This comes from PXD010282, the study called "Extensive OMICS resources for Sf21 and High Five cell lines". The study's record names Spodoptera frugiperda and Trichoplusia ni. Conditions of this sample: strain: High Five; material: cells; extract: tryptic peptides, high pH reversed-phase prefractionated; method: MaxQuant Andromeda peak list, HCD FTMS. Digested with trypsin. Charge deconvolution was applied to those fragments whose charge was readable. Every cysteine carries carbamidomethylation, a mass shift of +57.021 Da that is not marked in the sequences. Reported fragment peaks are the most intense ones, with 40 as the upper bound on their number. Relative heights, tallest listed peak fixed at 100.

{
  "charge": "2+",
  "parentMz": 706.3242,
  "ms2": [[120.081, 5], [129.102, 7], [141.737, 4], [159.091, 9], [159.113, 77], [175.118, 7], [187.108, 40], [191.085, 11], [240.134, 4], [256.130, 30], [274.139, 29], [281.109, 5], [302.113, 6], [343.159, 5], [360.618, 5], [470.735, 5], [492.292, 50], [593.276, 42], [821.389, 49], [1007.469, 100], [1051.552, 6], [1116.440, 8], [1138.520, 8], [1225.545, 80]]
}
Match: SVSMWDISTEEK
Assignment confidence: good
Other candidates: none in contention
Molecular formula: C60H94N14O23S | Explained intensity: 80% | Bond coverage: 5 of 11 | Protein: U3 small nucleolar RNA-associated protein 15 homolog (LOC113503517, A0A7E5WMH5) | Protein positions: 149-160 | Organism: Trichoplusia ni | Residues whose order the peaks leave open: S1-V2, M4-W5, D6-I7, S8-T9, E10-K12
Assignments:
129.102 y1-H2O
159.091 imm. W
159.113 a2
187.108 b2
256.130 b3-H2O
274.139 b3
302.113 internal-WD
593.276 y5
821.389 y7
1007.469 b9
1138.520 y9
1225.545 y10